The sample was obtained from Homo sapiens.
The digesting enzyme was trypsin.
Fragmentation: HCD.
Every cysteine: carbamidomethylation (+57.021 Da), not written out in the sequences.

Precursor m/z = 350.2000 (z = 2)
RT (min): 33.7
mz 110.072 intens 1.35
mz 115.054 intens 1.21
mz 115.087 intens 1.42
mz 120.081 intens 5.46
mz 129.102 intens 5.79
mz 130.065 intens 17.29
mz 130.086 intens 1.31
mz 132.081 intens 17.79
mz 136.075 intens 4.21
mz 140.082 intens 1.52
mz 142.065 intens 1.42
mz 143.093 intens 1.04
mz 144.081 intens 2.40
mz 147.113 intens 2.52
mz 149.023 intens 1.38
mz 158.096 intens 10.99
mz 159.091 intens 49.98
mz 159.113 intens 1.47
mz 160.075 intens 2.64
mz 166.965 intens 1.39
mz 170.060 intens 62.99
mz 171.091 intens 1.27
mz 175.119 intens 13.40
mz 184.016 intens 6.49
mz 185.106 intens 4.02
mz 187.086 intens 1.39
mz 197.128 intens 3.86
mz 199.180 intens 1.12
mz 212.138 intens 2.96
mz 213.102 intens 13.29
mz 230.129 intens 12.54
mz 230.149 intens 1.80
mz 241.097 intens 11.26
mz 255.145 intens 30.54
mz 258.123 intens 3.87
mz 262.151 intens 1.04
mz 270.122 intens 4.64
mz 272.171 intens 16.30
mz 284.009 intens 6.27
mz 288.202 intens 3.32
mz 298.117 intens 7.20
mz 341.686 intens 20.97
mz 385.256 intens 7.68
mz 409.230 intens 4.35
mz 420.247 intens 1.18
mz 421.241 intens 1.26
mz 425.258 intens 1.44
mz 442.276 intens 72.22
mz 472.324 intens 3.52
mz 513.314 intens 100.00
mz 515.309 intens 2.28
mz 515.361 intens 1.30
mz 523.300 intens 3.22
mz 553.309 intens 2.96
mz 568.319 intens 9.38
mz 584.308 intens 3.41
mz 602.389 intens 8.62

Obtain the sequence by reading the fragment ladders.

Taking the precursor at m/z 350.2000 with its charge of 2+, we get a neutral mass of 698.385 Da.

y ladder as read from the C-terminus, with water plus a proton (19.018) as the base:
y1 175.119: +156.101 = R
y2 272.171: +97.052 = P
y3 385.256: +113.085 = L/I
y4 442.276: +57.020 = G
y5 513.314: +71.038 = A
From the last y ion to the intact peptide (MH+): 186.08 = W

WAGLPR is the matched peptide, and its calculated mass is 698.386 Da. Caveat: nothing in these steps tells L from I.

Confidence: 99%
Assignments:
159.09 → imm. W
175.12 → y1
230.13 → a2
255.15 → y2-NH3
258.12 → b2
272.17 → y2
341.69 → precursor-NH3++
385.26 → y3
442.28 → y4
513.31 → y5